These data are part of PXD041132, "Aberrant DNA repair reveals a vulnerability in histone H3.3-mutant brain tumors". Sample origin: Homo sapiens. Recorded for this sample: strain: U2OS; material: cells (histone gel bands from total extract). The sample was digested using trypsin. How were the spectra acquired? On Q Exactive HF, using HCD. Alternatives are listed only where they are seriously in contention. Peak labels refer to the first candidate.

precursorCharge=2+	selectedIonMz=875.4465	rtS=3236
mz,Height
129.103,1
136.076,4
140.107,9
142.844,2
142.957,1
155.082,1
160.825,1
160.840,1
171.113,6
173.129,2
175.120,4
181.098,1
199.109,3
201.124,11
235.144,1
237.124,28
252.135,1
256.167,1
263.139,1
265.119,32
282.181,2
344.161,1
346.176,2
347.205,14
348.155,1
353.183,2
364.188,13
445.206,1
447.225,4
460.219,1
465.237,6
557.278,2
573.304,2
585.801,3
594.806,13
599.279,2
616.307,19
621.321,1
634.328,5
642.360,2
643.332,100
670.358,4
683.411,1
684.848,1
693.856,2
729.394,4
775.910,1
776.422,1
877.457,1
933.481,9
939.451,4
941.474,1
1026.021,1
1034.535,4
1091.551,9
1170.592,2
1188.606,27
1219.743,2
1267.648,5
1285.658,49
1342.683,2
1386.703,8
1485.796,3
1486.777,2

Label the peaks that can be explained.
136.076 (Y immonium); 155.082 (int PG); 171.113 (int TP-CO); 173.129 (int VT-CO); 175.120 (y1); 181.098 (int TP-H2O); 199.109 (int TP); 201.124 (int VT); 235.144 (int YV-CO); 237.124 (a2); 252.135 (int PPG); 263.139 (int YV); 265.119 (b2); 346.176 (b3-H2O); 347.205 (y3); 353.183 (int TPPG); 364.188 (b3); 445.206 (y4-NH3); 447.225 (b4-H2O); 460.219 (int PGTGF); 465.237 (b4); 573.304 (int PGTGFL); 585.801 (y12-H2O++); 594.806 (y12++); 599.279 (y6-NH3); 616.307 (y6); 634.328 (y13-H2O++); 643.332 (y13++); 684.848 (y14-H2O++); 693.856 (y14++); 729.394 (y7); 933.481 (y9); 1034.535 (y10); 1091.551 (y11); 1170.592 (y12-H2O); 1188.606 (y12); 1267.648 (y13-H2O); 1285.658 (y13); 1386.703 (y14)

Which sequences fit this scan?
TYVTPPGTGFLPGDTAR, 99%

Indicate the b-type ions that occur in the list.
b2, b3 and b4.